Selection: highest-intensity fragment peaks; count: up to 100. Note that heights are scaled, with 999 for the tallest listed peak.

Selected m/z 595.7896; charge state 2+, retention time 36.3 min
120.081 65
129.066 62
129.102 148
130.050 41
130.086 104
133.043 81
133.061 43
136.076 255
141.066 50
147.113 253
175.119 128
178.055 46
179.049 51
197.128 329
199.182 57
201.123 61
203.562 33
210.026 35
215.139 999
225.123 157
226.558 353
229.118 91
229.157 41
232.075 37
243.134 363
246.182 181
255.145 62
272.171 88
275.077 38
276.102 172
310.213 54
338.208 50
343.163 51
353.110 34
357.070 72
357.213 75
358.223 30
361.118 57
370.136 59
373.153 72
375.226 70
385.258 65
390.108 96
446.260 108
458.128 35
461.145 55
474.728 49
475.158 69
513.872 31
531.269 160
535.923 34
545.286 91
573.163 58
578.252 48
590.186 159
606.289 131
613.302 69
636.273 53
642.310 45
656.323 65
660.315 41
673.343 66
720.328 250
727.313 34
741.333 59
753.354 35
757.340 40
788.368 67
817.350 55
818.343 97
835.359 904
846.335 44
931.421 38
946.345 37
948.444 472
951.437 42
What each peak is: 147.113 is y1 +K; 246.182 is y2 +V; 375.226 is y3 +E; 446.260 is y4 +A; 606.289 is y5 +C[Carbamidomethyl]; 720.328 is y6 +N; 835.359 is y7 +D; 948.444 is y8 +I; 474.728 is y8++; 531.269 is y9++ +L; 243.134 is b2 +EL; 129.102 is y1-H2O; 130.086 is y1-NH3; 229.157 is y2-NH3; 357.213 is y3-H2O; 817.350 is y7-H2O; 818.343 is y7-NH3; 931.421 is y8-NH3; 225.123 is b2-H2O; 338.208 is b3-H2O; 727.313 is b6-H2O; 215.139 is a2; 201.123 is internal ID-CO; 229.118 is internal ID; 232.075 is internal C[Carbamidomethyl]A; 343.163 is internal IDN; 361.118 is internal C[Carbamidomethyl]AE; 390.108 is internal DNC[Carbamidomethyl]; 461.145 is internal DNC[Carbamidomethyl]A; 475.158 is internal NC[Carbamidomethyl]AE; 133.043 is imm. C(cam)
Leading candidate: ELIDNC[Carbamidomethyl]AEVK 0.99
PTMs: carbamidomethylation on C6
Calculated monoisotopic mass: 1189.5649 Da
Bonds covered: 9 of 9
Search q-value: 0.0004
Protein match: site-specific DNA-methyltransferase (adenine-specific) (CBS1_10245, A0ABX5QU38)
Position in protein: 528-537

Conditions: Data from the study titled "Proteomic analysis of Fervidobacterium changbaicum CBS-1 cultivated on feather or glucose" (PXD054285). Derived from Fervidobacterium changbaicum. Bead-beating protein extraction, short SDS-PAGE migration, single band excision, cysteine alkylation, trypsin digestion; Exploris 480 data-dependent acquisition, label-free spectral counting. Experimental condition: strain: CBS-1; genome: CP026721. The proteins underwent trypsin digestion. MS instrument: Orbitrap Exploris 480.